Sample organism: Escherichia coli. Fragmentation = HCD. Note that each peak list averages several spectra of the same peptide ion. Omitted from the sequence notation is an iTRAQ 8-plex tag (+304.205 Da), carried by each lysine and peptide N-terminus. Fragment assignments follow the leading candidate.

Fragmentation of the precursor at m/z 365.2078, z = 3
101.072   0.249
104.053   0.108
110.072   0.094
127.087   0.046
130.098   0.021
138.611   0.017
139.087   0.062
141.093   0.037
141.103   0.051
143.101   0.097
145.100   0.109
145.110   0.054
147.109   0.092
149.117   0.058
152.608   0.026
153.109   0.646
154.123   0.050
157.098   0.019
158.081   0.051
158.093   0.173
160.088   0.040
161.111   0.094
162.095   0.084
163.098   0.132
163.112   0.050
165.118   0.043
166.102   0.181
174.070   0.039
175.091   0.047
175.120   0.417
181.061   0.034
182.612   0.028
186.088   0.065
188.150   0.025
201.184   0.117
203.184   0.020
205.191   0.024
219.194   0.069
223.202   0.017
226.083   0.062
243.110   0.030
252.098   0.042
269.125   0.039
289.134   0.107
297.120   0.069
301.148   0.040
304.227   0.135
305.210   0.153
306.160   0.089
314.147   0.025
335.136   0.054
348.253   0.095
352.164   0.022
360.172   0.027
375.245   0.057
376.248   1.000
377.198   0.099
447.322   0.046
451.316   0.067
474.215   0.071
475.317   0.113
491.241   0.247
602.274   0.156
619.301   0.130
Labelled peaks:
- 175.120: y(1) +R
- 306.160: y(2) +M
- 377.198: y(3) +A
- 491.241: y(4) +N
- 619.301: y(5) +Q
- 376.248: b(1) +A
- 475.317: b(2) +V
- 158.093: y(1)-NH3
- 289.134: y(2)-NH3
- 360.172: y(3)-NH3
- 474.215: y(4)-NH3
- 602.274: y(5)-NH3
- 348.253: a(1)
- 447.322: a(2)
- 186.088: internal-NA
- 243.110: internal-QN
- 314.147: internal-QNA
- 101.072: immonium Q
- 104.053: immonium M
- 305.210: tag ion
Assignment: AVQNAMR, 0.99
Calculated mass: 1092.6017 Da; Intensity explained: 52%; Bonds covered: 6 of 6